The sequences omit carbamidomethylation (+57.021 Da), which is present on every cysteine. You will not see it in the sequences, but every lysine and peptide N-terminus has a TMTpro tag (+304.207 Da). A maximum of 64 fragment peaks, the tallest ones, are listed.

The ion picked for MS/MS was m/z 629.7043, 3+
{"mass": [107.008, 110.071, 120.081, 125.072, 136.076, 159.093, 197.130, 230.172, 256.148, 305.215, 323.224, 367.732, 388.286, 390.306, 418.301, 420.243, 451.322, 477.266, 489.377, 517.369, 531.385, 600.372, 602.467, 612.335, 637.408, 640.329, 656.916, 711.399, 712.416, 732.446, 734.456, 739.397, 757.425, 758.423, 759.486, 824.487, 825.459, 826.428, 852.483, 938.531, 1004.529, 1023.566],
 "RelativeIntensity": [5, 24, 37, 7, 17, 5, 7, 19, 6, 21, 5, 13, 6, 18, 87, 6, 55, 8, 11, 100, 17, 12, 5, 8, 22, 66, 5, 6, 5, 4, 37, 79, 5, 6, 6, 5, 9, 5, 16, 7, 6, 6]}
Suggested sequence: DGYVLTSLPWK
Match confidence: firm, 99%
Formula: C77[13C]14H141N15[15N]4O23
Monoisotopic mass: 1886.0799 Da
Precursor error: +5.9 ppm
Explained intensity: 46%
From protein: Protein FAM171B (Fam171b, Q14CH0)
Residues: 143-153
Protein's organism: Mus musculus
Observed mass: 1886.091 Da
Order not fixed by the main ion series: T6-L8
Fragment ions: b4 (739.397), b3 (640.329), y1 (451.322), y3 (734.456), y2 (637.408), intact tag (305.215), Y immonium (136.076), b5 (852.483), y3++ (367.732), a3 (612.335), b2 (477.266), a4 (711.399), b1 (420.243), W immonium (159.093), a5 (824.487)

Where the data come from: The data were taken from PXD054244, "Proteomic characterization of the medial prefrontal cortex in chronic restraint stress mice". Taxonomy: Mus musculus. Recorded for this sample: material: medial prefrontal cortex. Digest: trypsin. Acquisition instrument: Orbitrap Fusion Lumos.